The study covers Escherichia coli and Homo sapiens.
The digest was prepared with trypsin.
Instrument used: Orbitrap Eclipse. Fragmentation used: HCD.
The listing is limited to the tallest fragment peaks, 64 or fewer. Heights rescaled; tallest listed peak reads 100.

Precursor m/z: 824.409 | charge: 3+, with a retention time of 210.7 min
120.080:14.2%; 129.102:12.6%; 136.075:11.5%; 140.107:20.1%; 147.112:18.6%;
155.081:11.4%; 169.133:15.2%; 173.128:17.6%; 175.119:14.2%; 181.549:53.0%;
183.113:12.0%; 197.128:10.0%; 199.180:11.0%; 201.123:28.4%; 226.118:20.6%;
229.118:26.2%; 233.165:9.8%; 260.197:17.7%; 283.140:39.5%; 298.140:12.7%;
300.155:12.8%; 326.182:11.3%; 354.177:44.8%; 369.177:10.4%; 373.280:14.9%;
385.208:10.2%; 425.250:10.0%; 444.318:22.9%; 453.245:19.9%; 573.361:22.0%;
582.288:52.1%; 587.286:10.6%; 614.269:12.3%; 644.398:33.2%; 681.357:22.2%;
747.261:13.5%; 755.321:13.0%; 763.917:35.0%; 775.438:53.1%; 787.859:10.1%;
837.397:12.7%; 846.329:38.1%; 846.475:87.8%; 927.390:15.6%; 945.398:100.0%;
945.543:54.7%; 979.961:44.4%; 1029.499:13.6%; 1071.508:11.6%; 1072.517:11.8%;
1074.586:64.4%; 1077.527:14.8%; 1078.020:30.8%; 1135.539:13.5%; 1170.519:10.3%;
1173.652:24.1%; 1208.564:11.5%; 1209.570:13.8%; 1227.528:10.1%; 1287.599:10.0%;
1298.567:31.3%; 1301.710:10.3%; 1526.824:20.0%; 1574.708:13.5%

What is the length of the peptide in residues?
It has 25 residues.

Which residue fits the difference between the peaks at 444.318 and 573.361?
A difference of 129.043 is observed; it matches glutamate (E), residue mass 129.043.

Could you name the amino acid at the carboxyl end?
Lysine, i.e. K.

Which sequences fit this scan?
N(deam)AIDDGC(cam)VVPGAGAVEVAMAEALIK - 98%

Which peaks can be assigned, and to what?
945.398 is b9+; 846.475 is y8+; 1074.586 is y10+; 945.543 is y9+; 775.438 is y7+; 354.177 is internal-PGAGA; 283.140 is internal-PGAG; 846.329 is b8+; 763.917 is y16++; 644.398 is y6+; 1298.567 is b14+; 1078.020 is y22-NH3++; 201.123 is internal-ID-CO; 229.118 is internal-ID; 1173.652 is y11+; 444.318 is y4+; 573.361 is y5+; 226.118 is internal-PGA; 1526.824 is y16+; 453.245 is internal-PGAGAV; 147.112 is y1+; 260.197 is y2+; 927.390 is b9-H2O+; 169.133 is internal-VP-CO; 373.280 is y3+; 1077.527 is y22-H2O++; 747.261 is b7+; 300.155 is b3+; 129.102 is y1-H2O+; 155.081 is internal-PG; 1301.710 is y13+; 1170.519 is b12+; 385.208 is internal-AEAL; 1227.528 is b13+; 197.128 is internal-VP

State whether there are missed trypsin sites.
Missed cleavages: none.